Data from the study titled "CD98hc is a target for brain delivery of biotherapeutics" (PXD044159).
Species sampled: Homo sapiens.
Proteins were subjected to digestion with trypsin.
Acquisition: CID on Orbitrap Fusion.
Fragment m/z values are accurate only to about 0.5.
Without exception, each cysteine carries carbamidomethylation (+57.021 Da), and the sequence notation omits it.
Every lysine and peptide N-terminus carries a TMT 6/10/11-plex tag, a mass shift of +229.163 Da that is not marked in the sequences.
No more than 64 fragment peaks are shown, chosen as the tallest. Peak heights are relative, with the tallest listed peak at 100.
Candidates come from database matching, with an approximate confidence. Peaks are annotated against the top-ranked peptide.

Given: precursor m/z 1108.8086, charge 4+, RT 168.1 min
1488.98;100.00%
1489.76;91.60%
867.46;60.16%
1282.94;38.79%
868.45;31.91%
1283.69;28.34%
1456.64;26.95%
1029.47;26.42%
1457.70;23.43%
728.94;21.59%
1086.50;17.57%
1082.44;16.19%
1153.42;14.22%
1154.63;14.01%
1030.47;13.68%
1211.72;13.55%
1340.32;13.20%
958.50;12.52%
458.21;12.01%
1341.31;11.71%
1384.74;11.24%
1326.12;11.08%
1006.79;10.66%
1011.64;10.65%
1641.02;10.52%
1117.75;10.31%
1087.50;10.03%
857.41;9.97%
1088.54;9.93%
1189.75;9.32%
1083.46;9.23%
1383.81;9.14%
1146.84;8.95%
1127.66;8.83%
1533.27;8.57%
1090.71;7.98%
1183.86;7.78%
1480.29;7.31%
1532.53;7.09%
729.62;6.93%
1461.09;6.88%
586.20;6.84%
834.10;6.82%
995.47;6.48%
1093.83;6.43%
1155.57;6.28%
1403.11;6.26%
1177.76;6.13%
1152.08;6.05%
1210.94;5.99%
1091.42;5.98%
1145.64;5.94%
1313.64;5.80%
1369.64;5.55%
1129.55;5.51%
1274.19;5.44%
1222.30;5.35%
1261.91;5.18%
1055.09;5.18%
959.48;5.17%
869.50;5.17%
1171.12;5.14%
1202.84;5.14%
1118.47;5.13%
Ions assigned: 458.21 is y4, 586.20 is y5, 867.46 is y8, 995.47 is y9, 1082.44 is y10, 1153.42 is y11, 1282.94 is y24²⁺, 1340.32 is y25²⁺, 1383.81 is y26²⁺, 1488.98 is y28²⁺, 857.41 is b5, 958.50 is b6, 1029.47 is b7, 1086.50 is b8, 1369.64 is b11, 1456.64 is b12, 728.94 is b12²⁺, 1145.64 is b20-H2O²⁺, 868.45 is y8+i, 959.48 is b6+i, 1030.47 is b7+i, 1083.46 is y10+i, 1087.50 is b8+i, 1457.70 is b12+i
Best candidate: YTLSYTAGPQ[Deamidated]GSPLSDPDVQITGNNIM[Oxidation]LVASQPALQGPER
Confidence: medium, 80%